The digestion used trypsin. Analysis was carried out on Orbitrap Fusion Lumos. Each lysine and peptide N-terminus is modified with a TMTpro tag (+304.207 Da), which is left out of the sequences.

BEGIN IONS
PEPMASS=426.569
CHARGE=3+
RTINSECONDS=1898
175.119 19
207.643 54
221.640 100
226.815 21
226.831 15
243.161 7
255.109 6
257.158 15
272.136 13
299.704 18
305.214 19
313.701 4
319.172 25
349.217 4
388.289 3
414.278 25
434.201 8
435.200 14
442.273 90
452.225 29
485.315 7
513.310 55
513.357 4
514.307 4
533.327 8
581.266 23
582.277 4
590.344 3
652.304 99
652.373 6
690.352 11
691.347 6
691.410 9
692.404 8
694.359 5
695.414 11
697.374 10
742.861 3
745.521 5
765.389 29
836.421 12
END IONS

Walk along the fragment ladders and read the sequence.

Neutral mass 1276.685 Da (precursor m/z 426.569, 3+).

y series from the C-terminal end, starting value H2O + H+ (19.018):
y1 175.119: +156.101 = R
y3 452.225: +277.106 = a gap that could be N + Y
y4 581.266: +129.041 = E
y5 652.304: +71.038 = A
y6 765.389: +113.085 = L/I
y7 836.421: +71.032 = A
MH+ minus the last y ion: 441.27 = H with the terminal +304.21

The b series is read from the N-terminus and starts from a proton (1.007):
b1 442.273: +441.266 = H with the terminal +304.21
b2 513.310: +71.037 = A

Together the steps give HALAE[277.106 Da]R, with each open stretch written as its mass. Any L could be I.

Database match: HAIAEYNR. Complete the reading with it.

277.106 = YN (calculated 277.106)
Calculated mass 1276.685 Da; observed 1276.685 Da.

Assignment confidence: 0.99
Identified fragments:
175.119,y1
221.640,b1²⁺
257.158,b2²⁺
272.136,y2-NH3
305.214,cleaved tag
313.701,b3²⁺
349.217,b4²⁺
414.278,a1
435.200,y3-NH3
442.273,b1
452.225,y3
485.315,a2
513.310,b2
581.266,y4
652.304,y5
765.389,y6
836.421,y7